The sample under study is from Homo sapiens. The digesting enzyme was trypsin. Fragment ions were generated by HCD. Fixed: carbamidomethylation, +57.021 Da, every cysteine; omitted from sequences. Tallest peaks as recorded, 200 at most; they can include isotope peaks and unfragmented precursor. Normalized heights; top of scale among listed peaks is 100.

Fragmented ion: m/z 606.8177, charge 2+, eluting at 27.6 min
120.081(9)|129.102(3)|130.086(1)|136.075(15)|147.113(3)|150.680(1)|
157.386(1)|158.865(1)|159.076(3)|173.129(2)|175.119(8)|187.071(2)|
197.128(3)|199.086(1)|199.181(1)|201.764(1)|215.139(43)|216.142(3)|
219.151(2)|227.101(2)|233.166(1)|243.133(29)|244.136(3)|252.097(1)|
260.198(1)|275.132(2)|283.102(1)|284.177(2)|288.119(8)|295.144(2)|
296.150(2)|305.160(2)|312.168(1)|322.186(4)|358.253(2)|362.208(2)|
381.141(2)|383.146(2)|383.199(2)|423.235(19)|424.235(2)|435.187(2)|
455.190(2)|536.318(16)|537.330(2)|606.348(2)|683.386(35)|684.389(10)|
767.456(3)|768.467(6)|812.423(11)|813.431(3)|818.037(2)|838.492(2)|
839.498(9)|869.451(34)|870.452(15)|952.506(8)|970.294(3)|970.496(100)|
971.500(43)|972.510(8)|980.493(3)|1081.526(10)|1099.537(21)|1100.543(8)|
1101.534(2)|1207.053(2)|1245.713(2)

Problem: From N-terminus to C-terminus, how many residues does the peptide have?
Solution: 10 amino acid residues.

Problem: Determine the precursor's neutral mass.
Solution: Applying (m/z − 1.00728) × 2 yields 1211.621 Da.

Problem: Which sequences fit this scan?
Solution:
1. LETGQ[Deamidated]FLTFR, confident, 99%

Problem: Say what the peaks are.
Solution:
ion	m/z
y1	175.119
y2	322.186
y3	423.235
y4	536.318
y5	683.386
y6	812.423
y7	869.451
y8	970.496
y9	1099.537
b2	243.133
y2-NH3	305.160
y9-H2O	1081.526
a2	215.139
internal TG	159.076
internal GQ[Deamidated]	187.071
internal ETG	288.119
internal FLT	362.208
internal TGQ[Deamidated]F	435.187
Imm-F	120.081
a2 iso1	216.142
b2 iso1	244.136
y3 iso1	424.235
y5 iso1	684.389
y6 iso1	813.431
y7 iso1	870.452
y8 iso1	971.500
y8 iso2	972.510
y9 iso1	1100.543